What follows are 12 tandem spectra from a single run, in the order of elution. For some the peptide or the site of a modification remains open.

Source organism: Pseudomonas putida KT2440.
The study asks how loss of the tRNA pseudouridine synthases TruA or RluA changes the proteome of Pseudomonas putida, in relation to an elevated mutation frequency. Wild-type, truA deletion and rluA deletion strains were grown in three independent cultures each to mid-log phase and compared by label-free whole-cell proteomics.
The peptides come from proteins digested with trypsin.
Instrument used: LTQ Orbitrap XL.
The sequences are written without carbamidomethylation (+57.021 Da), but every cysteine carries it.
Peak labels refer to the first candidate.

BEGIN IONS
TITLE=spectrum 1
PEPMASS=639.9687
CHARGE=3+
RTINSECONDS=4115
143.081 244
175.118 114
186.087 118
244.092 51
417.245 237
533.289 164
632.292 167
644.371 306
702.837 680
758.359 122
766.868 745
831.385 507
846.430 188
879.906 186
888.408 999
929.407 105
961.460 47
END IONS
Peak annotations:
143.081 → b2
175.118 → y1
186.087 → AN internal
244.092 → NE internal
417.245 → y3
644.371 → y5
702.837 → y12++
758.359 → y13-NH3++
766.868 → y13++
831.385 → y14++
846.430 → y7
888.408 → y15++
961.460 → y8
Suggested sequence: AANEQGRTEDSDNLLER
Probability: 99%
Mods: none
Error: +1.0 ppm
Organism: Pseudomonas putida
Order taken from the database: G6-E9, S11-D12, N13-L14, L15-E16

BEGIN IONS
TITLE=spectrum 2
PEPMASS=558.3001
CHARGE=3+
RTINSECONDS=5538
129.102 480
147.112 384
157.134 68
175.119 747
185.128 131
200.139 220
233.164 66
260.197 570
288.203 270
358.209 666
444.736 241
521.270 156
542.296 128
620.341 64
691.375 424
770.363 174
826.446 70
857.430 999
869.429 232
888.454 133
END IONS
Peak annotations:
129.102 → y1-H2O
147.112 → y1
358.209 → y3
521.270 → y4
620.341 → y5
691.375 → y6
770.363 → b7
869.429 → b8
Suggested sequence: TDKPQAEVIAVYPNK
Probability: 99%
Mods: none
Error: -2.8 ppm
Organism: Pseudomonas putida
Order taken from the database: T1-E7, P13-N14

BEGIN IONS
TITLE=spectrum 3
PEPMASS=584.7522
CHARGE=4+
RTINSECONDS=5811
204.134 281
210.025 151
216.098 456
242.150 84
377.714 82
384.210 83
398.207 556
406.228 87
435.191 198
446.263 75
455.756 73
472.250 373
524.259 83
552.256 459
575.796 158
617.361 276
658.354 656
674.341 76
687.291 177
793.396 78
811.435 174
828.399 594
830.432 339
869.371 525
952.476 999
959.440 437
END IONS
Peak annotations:
204.134 → y2
435.191 → b9++
869.371 → b9
Suggested sequence: GAMQDATHGGWFAHPGGHDDSGK
Probability: 60%
Close rivals: anything else 40%

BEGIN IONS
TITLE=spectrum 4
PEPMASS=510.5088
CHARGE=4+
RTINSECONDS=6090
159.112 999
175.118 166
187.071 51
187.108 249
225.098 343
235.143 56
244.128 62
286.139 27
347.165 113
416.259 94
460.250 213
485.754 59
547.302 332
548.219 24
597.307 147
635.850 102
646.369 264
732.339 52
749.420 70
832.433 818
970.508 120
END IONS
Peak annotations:
175.118 → y1
225.098 → b2
286.139 → LGD internal
347.165 → y3
460.250 → y4
485.754 → y8++
548.219 → b5
597.307 → y5
732.339 → b7
970.508 → y8
Suggested sequence: SHAHDLAIHSPYIHLGDR
Probability: 90%
Mods: none
Error: -3.5 ppm
Organism: Pseudomonas putida
Order taken from the database: S1-H2, A3-D5, L6-A7, I8-S10, P11-I13, G16-D17

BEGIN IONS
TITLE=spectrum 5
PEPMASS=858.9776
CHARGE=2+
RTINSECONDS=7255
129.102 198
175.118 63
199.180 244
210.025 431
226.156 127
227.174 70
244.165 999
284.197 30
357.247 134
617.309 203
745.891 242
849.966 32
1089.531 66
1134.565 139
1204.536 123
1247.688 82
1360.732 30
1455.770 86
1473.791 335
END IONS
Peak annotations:
129.102 → y1-H2O
199.180 → a2
226.156 → y2-H2O
227.174 → b2
244.165 → y2
284.197 → b3
357.247 → y3
745.891 → y14++
849.966 → parent-H2O++
1247.688 → y11
1455.770 → b14-H2O
1473.791 → b14
Suggested sequence: LLGADGEYGKDLKLPK
Probability: 90%
Mods: none
Error: -3.0 ppm
Organism: Pseudomonas putida
Order taken from the database: A4-D5, G6-K13, P15-K16

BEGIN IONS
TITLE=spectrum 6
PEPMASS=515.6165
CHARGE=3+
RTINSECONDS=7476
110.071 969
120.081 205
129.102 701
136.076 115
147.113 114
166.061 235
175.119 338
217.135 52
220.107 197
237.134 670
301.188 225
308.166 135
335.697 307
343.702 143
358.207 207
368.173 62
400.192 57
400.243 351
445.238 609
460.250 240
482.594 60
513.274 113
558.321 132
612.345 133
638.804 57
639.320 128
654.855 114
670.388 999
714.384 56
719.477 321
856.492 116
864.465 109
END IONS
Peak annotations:
110.071 → imm. H
175.119 → y1
237.134 → b2
335.697 → y6++
368.173 → b3
460.250 → y4
482.594 → y13+++
654.855 → y12++
670.388 → y6
714.384 → y13-H2O++
864.465 → y8
Suggested sequence: VHMLSIGHPLLGDR
Probability: 90%
Mods: none
Error: -1.1 ppm
Organism: Pseudomonas putida
Order taken from the database: L4-I6, G7-H8, P9-L10, L11-D13

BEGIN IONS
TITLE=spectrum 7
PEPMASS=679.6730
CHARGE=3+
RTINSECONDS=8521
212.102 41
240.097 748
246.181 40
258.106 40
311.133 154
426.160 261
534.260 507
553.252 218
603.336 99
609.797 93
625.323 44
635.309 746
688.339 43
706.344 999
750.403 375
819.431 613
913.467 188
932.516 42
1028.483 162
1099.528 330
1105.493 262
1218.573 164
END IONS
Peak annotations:
534.260 → y5
553.252 → b9++
609.797 → b10++
635.309 → y6
688.339 → y7-H2O
706.344 → y7
819.431 → y8
932.516 → y9
1105.493 → b9
1218.573 → b10
Suggested sequence: EKHSLTDYMIIATGTSNR
Probability: 90%
Mods: none
Error: -1.2 ppm
Organism: Pseudomonas putida
Order taken from the database: E1-M9, G14-R18

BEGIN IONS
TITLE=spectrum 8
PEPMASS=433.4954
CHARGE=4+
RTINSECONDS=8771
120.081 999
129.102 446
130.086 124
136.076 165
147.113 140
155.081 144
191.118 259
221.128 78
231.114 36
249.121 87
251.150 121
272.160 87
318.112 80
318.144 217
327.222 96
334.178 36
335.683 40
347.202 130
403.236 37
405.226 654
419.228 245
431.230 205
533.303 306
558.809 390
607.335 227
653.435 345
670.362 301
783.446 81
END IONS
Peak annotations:
120.081 → imm. F
129.102 → y1-H2O
130.086 → y1-NH3
136.076 → imm. Y
147.113 → y1
155.081 → PG internal
221.128 → a2
231.114 → b2-H2O
249.121 → b2
251.150 → IH internal
272.160 → TLG internal
318.144 → PGY internal
334.178 → GYL internal
335.683 → y6++
405.226 → y11+++
419.228 → b4
431.230 → PGYL internal
533.303 → y5
558.809 → y10++
607.335 → y11++
670.362 → y6
783.446 → y7
Suggested sequence: FTLGVPGYLIHGSNKK
Probability: 99%
Mods: none
Error: +0.6 ppm
Organism: Pseudomonas putida
Order taken from the database: F1-T2, L3-G4, G7-L9, G12-K15

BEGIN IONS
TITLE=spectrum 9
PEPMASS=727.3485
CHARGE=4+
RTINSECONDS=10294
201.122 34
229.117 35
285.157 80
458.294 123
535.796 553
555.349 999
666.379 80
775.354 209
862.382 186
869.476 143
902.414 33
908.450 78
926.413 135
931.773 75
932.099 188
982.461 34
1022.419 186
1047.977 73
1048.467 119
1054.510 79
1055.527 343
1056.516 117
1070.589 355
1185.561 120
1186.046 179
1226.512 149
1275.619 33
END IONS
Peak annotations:
458.294 → y4
555.349 → y5
666.379 → y6-NH3
869.476 → y8
926.413 → b16++
931.773 → y24+++
1047.977 → b18++
1185.561 → y20++
1275.619 → y11
Suggested sequence: IAQSHPMGYSQFHFGYWGEQPPTLK
Probability: 90%
Mods: none
Error: +0.1 ppm
Organism: Pseudomonas putida
Order taken from the database: A2-H5, P6-F14, G15-Y16, E19-Q20, P22-K25

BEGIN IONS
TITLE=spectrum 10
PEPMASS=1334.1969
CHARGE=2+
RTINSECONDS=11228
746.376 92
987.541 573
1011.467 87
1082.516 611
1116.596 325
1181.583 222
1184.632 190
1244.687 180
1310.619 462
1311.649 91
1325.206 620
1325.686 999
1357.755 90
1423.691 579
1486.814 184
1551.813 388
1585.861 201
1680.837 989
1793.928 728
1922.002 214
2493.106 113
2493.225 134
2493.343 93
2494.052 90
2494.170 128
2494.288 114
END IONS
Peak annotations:
746.376 → b7
987.541 → b9
1011.467 → y9
1082.516 → y10
1116.596 → b10
1181.583 → y11
1184.632 → y21++
1244.687 → b11
1310.619 → y12
1325.206 → parent-H2O++
1325.686 → parent-NH3++
1357.755 → b12
1423.691 → y13
1486.814 → b13
1551.813 → y14
1585.861 → b14
1680.837 → y15
1793.928 → y16
1922.002 → y17
Suggested sequence: VAEGEFLKIEKLEVATGESVTFDR
Probability: 90%
Mods: none
Error: -0.4 ppm
Organism: Pseudomonas putida
Order taken from the database: V1-E3, G4-L7, T16-R24

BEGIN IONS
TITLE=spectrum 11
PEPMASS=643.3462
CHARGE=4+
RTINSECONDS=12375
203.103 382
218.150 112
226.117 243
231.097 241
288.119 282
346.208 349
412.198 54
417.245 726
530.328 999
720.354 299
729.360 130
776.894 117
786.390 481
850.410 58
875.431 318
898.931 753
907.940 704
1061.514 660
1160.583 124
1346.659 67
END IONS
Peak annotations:
218.150 → y2
288.119 → b4-H2O++
346.208 → y4
417.245 → y5
530.328 → y6
720.354 → b12-H2O++
729.360 → b12++
776.894 → b13-H2O++
898.931 → b15-H2O++
907.940 → b15++
Suggested sequence: EYYHQLIARPADLEDILLAGAAK
Probability: 90%
Mods: none
Error: +0.6 ppm
Organism: Pseudomonas putida
Order taken from the database: E1-D12, L13-D15, G20-A21, A22-K23

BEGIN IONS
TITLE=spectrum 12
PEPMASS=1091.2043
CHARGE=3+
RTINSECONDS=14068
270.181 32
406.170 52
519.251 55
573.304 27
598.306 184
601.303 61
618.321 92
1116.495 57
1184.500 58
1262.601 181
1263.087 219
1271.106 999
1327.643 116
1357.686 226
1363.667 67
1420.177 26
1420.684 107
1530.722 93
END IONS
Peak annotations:
270.181 → b3
406.170 → GYNA internal
598.306 → y5
601.303 → b6-NH3
618.321 → b6
1116.495 → y19++
1262.601 → y22-NH3++
1271.106 → y22++
1327.643 → y23++
1357.686 → y12
1420.177 → y25++
Suggested sequence: VLGYNALPLVSCDFNHNPLSSIFDANHTR
Probability: 90%
Mods: only the fixed ones
Error: +0.9 ppm
Organism: Pseudomonas putida
Order taken from the database: V1-G3, N5-A6, P8-V10, S11-N17, P18-D24, A25-R29